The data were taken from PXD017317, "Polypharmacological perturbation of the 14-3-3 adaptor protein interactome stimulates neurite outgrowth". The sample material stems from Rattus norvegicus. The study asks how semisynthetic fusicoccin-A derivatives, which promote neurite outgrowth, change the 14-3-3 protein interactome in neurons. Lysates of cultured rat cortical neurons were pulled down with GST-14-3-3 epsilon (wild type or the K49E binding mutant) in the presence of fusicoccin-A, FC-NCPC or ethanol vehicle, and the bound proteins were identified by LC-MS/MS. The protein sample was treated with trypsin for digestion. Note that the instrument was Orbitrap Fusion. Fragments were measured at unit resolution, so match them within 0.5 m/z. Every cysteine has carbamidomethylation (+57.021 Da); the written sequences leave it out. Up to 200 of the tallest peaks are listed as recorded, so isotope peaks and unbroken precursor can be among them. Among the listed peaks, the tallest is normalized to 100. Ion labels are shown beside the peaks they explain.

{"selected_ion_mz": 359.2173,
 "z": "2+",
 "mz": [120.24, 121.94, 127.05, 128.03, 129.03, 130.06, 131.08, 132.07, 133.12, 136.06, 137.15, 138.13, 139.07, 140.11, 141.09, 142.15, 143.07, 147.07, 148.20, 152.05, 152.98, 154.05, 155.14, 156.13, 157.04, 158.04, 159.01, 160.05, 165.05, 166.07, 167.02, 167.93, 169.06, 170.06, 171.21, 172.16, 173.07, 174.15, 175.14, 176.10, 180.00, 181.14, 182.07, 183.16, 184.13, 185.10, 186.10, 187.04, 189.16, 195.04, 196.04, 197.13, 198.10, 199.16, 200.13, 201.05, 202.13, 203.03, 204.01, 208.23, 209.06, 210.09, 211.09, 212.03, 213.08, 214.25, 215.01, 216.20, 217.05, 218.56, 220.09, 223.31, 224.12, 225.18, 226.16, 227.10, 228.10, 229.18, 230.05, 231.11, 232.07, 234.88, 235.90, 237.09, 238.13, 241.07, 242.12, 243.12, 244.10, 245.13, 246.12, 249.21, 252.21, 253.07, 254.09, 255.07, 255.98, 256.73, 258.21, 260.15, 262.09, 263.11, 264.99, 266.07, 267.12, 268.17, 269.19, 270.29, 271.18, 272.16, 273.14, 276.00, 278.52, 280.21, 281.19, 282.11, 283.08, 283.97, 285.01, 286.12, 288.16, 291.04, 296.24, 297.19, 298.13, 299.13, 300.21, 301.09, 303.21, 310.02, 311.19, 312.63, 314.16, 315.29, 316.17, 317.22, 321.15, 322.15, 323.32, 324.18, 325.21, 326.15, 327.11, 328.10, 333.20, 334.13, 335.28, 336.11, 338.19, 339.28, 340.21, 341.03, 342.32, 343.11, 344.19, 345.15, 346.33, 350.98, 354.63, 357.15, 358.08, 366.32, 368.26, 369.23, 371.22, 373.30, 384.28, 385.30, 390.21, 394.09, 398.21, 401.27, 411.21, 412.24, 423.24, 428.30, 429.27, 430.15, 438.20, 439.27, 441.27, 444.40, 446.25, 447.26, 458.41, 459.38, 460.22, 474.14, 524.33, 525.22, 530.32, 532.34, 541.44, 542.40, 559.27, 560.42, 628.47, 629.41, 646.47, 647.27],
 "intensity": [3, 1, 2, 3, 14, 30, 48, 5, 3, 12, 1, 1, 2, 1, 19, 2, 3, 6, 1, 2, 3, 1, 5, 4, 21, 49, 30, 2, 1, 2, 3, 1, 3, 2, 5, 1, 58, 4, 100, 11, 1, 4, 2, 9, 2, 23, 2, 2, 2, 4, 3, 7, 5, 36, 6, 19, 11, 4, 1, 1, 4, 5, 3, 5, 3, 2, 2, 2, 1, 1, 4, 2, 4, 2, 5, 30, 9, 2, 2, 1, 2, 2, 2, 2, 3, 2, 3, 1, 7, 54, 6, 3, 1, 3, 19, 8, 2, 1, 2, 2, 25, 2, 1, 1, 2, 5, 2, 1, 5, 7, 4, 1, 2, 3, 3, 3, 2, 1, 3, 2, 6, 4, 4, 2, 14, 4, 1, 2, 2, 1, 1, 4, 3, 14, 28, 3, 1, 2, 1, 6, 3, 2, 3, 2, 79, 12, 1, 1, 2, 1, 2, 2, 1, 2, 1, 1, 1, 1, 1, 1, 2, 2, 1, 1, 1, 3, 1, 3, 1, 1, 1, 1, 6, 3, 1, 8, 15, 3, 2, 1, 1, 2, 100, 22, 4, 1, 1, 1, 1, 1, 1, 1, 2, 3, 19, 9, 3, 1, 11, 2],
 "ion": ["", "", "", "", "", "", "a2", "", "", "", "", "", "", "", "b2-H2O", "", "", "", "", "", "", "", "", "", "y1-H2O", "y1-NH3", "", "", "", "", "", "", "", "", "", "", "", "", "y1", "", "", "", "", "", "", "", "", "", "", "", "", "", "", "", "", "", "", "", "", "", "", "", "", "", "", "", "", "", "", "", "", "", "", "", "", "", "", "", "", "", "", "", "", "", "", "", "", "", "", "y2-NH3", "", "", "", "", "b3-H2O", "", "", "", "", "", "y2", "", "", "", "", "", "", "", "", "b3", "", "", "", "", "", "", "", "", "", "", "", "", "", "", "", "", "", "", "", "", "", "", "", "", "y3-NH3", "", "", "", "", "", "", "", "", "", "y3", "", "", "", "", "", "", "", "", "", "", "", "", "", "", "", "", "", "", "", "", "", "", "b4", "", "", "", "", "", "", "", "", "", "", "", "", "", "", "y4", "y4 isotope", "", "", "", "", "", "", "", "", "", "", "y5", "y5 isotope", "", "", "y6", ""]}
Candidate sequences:
* ASLLASR, 99%
Mass error: +2.7 ppm | Intensity explained: 45% | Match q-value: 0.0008